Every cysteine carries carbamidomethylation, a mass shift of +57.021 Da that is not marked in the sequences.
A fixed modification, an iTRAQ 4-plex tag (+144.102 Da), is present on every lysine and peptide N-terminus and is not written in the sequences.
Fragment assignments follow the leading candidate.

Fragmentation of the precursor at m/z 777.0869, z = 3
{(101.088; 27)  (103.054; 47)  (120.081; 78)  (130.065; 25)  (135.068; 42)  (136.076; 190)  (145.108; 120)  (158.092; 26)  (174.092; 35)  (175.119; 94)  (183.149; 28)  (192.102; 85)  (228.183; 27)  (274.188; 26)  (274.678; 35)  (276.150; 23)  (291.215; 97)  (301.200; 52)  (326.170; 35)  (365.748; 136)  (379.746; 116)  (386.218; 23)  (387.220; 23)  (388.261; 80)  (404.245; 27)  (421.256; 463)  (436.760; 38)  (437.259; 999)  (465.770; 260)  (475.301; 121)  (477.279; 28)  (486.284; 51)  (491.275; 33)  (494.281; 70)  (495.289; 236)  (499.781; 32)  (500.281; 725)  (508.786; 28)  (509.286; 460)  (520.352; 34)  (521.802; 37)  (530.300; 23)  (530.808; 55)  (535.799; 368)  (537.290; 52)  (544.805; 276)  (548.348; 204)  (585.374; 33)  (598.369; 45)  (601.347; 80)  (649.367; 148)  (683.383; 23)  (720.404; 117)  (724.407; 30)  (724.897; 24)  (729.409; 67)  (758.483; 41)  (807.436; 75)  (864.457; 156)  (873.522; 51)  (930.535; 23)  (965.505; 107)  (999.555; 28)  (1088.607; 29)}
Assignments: {"175.119": "y1", "274.188": "y2", "421.256": "y3", "649.367": "y5", "720.404": "y6", "807.436": "y7", "864.457": "y8", "965.505": "y9", "276.150": "b1", "548.348": "b2", "274.678": "b2++", "758.483": "b4", "379.746": "b4++", "437.259": "b5++", "930.535": "b6", "465.770": "b6++", "509.286": "b7++", "1088.607": "b8", "544.805": "b8++", "601.347": "b9++", "158.092": "y1-NH3", "999.555": "b7-H2O", "500.281": "b7-H2O++", "535.799": "b8-H2O++", "520.352": "a2", "326.170": "int(PLD)", "598.369": "int(KPLD)", "120.081": "F immonium", "136.076": "Y immonium", "145.108": "tag ion"}
Proposed sequence: MKPLDGSALYTGSALDFVR
How sure: 0.99
Elemental formula: C99[13C]6H169N25[15N]2O30S; Intensity explained: 75%; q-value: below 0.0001; Protein's organism: Homo sapiens; Measured neutral mass: 2328.239 Da

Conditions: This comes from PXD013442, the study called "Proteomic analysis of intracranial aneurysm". Sample organism: Homo sapiens. The protein sample was treated with trypsin for digestion. The mass spectrometer used was LTQ Orbitrap, with HCD as the fragmentation method.